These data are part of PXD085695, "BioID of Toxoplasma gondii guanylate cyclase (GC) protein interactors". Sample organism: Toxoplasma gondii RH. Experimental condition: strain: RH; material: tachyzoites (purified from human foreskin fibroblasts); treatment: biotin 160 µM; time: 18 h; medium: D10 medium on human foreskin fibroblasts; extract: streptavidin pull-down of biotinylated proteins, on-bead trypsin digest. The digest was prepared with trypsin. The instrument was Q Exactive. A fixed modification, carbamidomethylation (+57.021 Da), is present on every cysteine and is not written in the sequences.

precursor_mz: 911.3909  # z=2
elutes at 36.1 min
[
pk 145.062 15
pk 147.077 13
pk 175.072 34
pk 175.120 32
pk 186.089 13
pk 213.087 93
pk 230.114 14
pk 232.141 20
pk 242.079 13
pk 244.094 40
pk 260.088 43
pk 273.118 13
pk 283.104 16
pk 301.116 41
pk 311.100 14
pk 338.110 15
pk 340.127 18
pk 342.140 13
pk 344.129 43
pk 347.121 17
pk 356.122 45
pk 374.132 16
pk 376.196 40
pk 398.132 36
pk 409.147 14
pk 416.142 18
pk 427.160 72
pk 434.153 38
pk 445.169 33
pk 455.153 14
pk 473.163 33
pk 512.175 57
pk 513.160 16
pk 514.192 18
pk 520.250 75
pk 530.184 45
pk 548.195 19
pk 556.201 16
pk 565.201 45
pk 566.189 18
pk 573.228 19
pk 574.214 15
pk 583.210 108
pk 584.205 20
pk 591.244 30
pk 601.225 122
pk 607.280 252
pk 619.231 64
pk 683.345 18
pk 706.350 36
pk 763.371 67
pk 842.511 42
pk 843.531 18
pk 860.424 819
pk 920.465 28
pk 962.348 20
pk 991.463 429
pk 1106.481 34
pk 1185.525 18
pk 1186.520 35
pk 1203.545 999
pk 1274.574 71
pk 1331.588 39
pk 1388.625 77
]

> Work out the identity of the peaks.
{"y1 +R": 175.120, "y2 +G": 232.141, "y4 +GS": 376.196, "y6 +GS": 520.250, "y7 +S": 607.280, "y8 +V": 706.350, "y9 +G": 763.371, "y10 +P": 860.424, "y11 +M": 991.463, "y12 +D": 1106.481, "y13 +P": 1203.545, "y14 +A": 1274.574, "y16 +GG": 1388.625, "b2 +SS": 175.072, "b5 +SGD": 434.153, "b7 +GG": 548.195, "b8 +A": 619.231, "b11 +PDM": 962.348, "y13-H2O": 1185.525, "y13-NH3": 1186.520, "b3-H2O": 244.094, "b4-H2O": 301.116, "b5-H2O": 416.142, "b6-H2O": 473.163, "b7-H2O": 530.184, "b8-H2O": 601.225, "a2": 147.077, "int SG": 145.062, "int GGA": 186.089, "int PD": 213.087, "int SGD-H2O": 242.079, "int SGD": 260.088, "int PDM": 344.129, "int SSGD": 347.121}

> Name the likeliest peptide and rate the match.
SSSGDGGAPDMPGVSGSGSGR
Estimated confidence: 0.99

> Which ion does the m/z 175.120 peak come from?
At m/z 175.120: y1, corresponding to the last residue (R), charge 1+.

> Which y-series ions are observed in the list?
y1, y2, y4, y6, y7, y8, y9, y10, y11, y12, y13, y14 and y16.

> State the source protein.
RNA recognition motif 2 domain-containing protein (BN1205_098960, A0A125YGV3), residues 824 to 844.